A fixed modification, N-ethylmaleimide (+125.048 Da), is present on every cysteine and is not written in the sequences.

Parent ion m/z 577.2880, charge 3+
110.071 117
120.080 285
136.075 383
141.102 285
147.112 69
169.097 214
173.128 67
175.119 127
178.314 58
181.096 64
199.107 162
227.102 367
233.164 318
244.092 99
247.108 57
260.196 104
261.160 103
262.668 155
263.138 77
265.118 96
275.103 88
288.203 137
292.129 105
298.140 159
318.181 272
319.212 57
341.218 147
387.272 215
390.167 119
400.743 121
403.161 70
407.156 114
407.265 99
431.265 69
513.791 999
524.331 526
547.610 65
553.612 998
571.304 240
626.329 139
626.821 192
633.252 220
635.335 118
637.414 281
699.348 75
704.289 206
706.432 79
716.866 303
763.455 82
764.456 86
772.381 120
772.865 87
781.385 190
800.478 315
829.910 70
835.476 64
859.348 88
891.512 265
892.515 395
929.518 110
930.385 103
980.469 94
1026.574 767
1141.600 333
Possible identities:
* APEYQDPEYLHVLR (99%)
Mods: none
Molecular formula: C79H116N20O24
Precursor mass error: -2.9 ppm
Bonds covered: 13 of 13
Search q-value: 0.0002
Precursor neutral mass: 1728.842 Da
Order not fixed by the main ion series: none
Explained peaks:
513.791,y8++
553.612,y13+++
1026.574,y8
524.331,y4
136.075,Y immonium
227.102,int(PE)
1141.600,y9
800.478,y6
716.866,y11++
141.102,a2
637.414,y5
571.304,y9++
633.252,int(PEYQD)
387.272,y3
169.097,b2
704.289,b6
626.821,y10-NH3++
781.385,y12++
199.107,int(PE-CO)
298.140,b3
262.668,y4++
626.329,y10-H2O++
288.203,y2
175.119,y1
400.743,y6++
772.381,y12-H2O++
390.167,int(PEY)
635.335,y10++
110.071,H immonium
407.156,int(YQD)
929.518,y7
292.129,int(YQ)
930.385,b8
244.092,int(QD)
772.865,y12-NH3++
829.910,y13++
319.212,y5++

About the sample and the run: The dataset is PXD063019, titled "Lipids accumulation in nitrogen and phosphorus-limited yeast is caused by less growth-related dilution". Species listed for the study: Yarrowia lipolytica and Rhodotorula toruloides. Sample details: strain: IFO0880; material: cells; method: label-free data-dependent acquisition, Orbitrap Fusion Lumos. Protease: trypsin. Peptides were fragmented with HCD.